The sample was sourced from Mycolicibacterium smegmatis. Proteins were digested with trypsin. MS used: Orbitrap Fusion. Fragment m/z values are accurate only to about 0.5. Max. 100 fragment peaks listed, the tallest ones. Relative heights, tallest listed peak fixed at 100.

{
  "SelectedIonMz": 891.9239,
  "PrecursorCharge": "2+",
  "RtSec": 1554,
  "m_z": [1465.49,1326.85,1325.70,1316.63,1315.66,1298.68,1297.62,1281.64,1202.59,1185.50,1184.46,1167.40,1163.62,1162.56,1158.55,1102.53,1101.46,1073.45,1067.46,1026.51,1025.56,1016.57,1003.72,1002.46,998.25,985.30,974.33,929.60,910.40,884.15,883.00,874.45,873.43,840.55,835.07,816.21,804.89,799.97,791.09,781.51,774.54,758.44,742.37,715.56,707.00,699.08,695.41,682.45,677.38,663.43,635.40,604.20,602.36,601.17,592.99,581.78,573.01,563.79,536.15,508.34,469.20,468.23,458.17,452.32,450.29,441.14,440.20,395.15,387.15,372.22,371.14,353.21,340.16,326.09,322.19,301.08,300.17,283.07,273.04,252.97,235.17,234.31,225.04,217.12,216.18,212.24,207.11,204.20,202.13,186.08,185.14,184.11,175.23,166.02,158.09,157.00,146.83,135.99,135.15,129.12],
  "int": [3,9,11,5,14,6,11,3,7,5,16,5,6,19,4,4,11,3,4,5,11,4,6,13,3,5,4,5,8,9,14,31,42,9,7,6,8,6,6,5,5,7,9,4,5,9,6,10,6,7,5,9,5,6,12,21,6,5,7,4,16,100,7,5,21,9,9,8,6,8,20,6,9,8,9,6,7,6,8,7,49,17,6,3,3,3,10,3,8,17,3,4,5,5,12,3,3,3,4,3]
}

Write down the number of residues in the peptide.
Peptide length = 16 residues.

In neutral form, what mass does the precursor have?
1781.833 Da, found by subtracting 1.00728 from the m/z and multiplying the difference by 2.

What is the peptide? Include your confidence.
NANSAYHDEVTLPHSK
Match confidence: confident, 99%

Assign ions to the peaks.
129.12 (y1-H2O), 158.09 (a2), 186.08 (b2), 216.18 (y2-H2O), 234.31 (y2), 283.07 (b3-NH3), 300.17 (b3), 353.21 (y3-H2O), 371.14 (y3), 387.15 (b4), 440.20 (b5-H2O), 450.29 (y4-H2O), 458.17 (b5), 468.23 (y4), 469.20 (y4 isotope), 604.20 (b6-NH3), 663.43 (y11++), 682.45 (y6), 699.08 (y12++), 742.37 (y13++), 758.44 (b7), 781.51 (y7), 835.07 (y15++), 873.43 (b8), 883.00 (precursor-H2O++), 1002.46 (b9), 1025.56 (y9), 1026.51 (y9 isotope), 1101.46 (b10), 1102.53 (b10 isotope), 1162.56 (y10), 1163.62 (y10 isotope), 1184.46 (b11-H2O), 1202.59 (b11), 1297.62 (b12-H2O), 1315.66 (b12), 1316.63 (b12 isotope), 1325.70 (y11), 1326.85 (y11 isotope)

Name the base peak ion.
The ion at m/z 468.23 is y4, corresponding to the last 4 residues (PHSK), charge 1+.

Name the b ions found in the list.
b2, b3, b4, b5, b7, b8, b9, b10, b11 and b12.

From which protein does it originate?
Small ribosomal subunit protein uS8 (rpsH, A0QSG3), residues 16 to 31.